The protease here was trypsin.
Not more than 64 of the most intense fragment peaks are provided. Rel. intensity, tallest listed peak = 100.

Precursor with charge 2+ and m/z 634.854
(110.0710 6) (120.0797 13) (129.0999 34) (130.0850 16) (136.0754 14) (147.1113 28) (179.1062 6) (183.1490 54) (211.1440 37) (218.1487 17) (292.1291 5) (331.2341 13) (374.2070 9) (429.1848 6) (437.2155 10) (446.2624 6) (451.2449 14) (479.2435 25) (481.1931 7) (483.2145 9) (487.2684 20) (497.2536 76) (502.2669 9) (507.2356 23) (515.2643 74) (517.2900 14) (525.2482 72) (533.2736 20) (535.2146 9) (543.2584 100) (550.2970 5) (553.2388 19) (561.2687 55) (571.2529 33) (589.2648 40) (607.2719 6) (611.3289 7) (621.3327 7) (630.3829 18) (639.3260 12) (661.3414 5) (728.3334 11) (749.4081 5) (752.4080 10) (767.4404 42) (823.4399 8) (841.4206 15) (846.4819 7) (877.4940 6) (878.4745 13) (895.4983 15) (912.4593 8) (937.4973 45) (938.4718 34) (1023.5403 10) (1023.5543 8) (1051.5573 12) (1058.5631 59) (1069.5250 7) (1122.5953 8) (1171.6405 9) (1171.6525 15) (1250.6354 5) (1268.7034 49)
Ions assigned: H immonium = 110.0710; y1-NH3 = 130.0850; Y immonium = 136.0754; y1 = 147.1113; a2 = 183.1490; b2 = 211.1440; y2 = 218.1487; y3 = 331.2341; b3 = 374.2070; int. YQH = 429.1848; int. HLAD = 437.2155; y4 = 446.2624; b4 = 502.2669; a5 = 611.3289; y6 = 630.3829; b5 = 639.3260; b6 = 752.4080; y7 = 767.4404; b7 = 823.4399; y8-H2O = 877.4940; y8-NH3 = 878.4745; y8 = 895.4983; b8 = 938.4718; b9 = 1051.5573; y9 = 1058.5631; b10 = 1122.5953; y10 = 1171.6525; precursor = 1268.7034
Peptide: PLYQHLADLAK
Estimated probability: 99%
Calculated mass: 1267.6925 Da | Share of listed intensity explained: 39% | Cleavage: one end was not made by the enzyme